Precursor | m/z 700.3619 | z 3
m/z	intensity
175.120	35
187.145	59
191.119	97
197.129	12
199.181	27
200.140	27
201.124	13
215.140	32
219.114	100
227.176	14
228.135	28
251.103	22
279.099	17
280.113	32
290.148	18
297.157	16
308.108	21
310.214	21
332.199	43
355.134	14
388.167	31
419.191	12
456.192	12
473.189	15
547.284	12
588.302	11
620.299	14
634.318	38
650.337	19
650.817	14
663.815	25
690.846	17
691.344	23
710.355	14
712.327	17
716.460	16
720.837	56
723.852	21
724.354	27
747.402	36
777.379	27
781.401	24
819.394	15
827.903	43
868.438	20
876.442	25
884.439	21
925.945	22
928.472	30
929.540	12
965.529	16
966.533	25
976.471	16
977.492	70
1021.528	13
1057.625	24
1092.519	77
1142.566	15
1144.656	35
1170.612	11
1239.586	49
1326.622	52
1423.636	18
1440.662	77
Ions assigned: 175.12 -> y1+, 290.15 -> y2+, 419.19 -> y3+, 547.28 -> y4+, 634.32 -> y5+, 747.40 -> y6+, 876.44 -> y7+, 977.49 -> y8+, 1092.52 -> y9+, 1239.59 -> y10+, 620.30 -> y10++, 1326.62 -> y11+, 663.82 -> y11++, 1440.66 -> y12+, 720.84 -> y12++, 777.38 -> y13++, 827.90 -> y14++, 884.44 -> y15++, 219.11 -> b2+, 332.20 -> b3+, 1423.64 -> y12-NH3+, 712.33 -> y12-NH3++, 819.39 -> y14-NH3++, 191.12 -> a2+, 187.15 -> int. IT-CO, 197.13 -> int. IT-H2O, 199.18 -> int. II-CO, 200.14 -> int. IN-CO, 201.12 -> int. LS, 215.14 -> int. IT, 227.18 -> int. II, 228.14 -> int. IN
Proposed sequence: AFIITINSFDTELSKEDR
Confidence in the match: very strong
Modified residues: none | Formula: C93H147N23O32 | Mass error: +2.7 ppm | Matched intensity: 66% | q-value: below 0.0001 | Source protein: V-type proton ATPase subunit (ATP6V0D1, A0A6J2F3K1) | Protein positions: 220-237 | Taxon: Zalophus californianus

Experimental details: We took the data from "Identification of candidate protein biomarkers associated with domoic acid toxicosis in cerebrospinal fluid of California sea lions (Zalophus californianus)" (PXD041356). Sample: Zalophus californianus. Proteomics of cerebrospinal fluid from stranded California sea lions to find candidate biomarkers of domoic acid toxicosis. Animals were grouped as acute toxicosis (n=8), chronic toxicosis (n=19) or no toxicosis (n=13), with 40 post-mortem CSF samples analysed label-free. Digestion was done with trypsin. Instrument: Orbitrap Fusion Lumos.